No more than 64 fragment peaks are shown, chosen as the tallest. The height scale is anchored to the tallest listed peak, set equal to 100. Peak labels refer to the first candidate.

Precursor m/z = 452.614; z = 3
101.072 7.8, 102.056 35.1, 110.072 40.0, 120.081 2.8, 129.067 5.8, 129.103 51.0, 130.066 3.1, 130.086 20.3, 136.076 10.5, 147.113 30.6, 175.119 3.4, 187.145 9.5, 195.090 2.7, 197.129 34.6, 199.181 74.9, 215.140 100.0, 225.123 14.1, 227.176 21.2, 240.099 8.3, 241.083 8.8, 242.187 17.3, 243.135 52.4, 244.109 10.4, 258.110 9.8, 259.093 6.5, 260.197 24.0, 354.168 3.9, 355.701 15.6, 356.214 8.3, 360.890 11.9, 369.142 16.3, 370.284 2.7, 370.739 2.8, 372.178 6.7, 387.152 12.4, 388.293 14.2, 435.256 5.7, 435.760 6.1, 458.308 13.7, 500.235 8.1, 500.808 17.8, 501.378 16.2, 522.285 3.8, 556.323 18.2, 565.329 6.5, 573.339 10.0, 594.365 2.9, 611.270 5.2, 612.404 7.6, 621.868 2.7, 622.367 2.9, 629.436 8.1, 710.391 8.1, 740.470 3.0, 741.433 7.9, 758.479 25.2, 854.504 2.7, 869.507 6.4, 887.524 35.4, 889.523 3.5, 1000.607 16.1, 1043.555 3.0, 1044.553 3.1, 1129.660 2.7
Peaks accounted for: {"147.11": "y1 +K", "260.20": "y2 +L", "388.29": "y3 +K", "501.38": "y4 +L", "629.44": "y5 +Q", "758.48": "y6 +E", "887.52": "y7 +E", "1000.61": "y8 +L", "500.81": "y8²⁺", "1129.66": "y9 +E", "565.33": "y9²⁺", "621.87": "y10²⁺ +L", "227.18": "b2 +IL", "129.10": "y1-H2O", "130.09": "y1-NH3", "242.19": "y2-H2O", "370.28": "y3-H2O", "612.40": "y5-NH3", "740.47": "y6-H2O", "370.74": "y6-H2O²⁺", "869.51": "y7-H2O", "435.26": "y7-H2O²⁺", "556.32": "y9-H2O²⁺", "199.18": "a2", "354.17": "int. ELE-H2O", "369.14": "int. EEQ-H2O", "372.18": "int. ELE", "387.15": "int. EEQ", "500.24": "int. LEEQ", "101.07": "Imm-Q", "102.06": "Imm-E", "435.76": "y7-H2O²⁺ iso1", "622.37": "y10²⁺ iso1"}
Match: ILELEEQLKLK
P(correct): 99%
PTMs: none
Calculated monoisotopic mass: 1354.8072 Da
Bond coverage: 10 of 10
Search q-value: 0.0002
Protein match: PH domain-containing protein DDB_G0275795 (DDB_G0275795, Q1ZXL0)
Precursor neutral mass: 1354.820 Da

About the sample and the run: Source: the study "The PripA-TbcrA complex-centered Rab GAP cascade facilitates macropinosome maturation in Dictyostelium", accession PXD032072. Sample from Dictyostelium discoideum. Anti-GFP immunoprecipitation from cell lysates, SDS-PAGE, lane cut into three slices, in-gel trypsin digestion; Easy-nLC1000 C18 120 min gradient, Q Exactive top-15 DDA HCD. The sample was digested using trypsin. The measurements used Q Exactive as the mass spectrometer and HCD for fragmentation.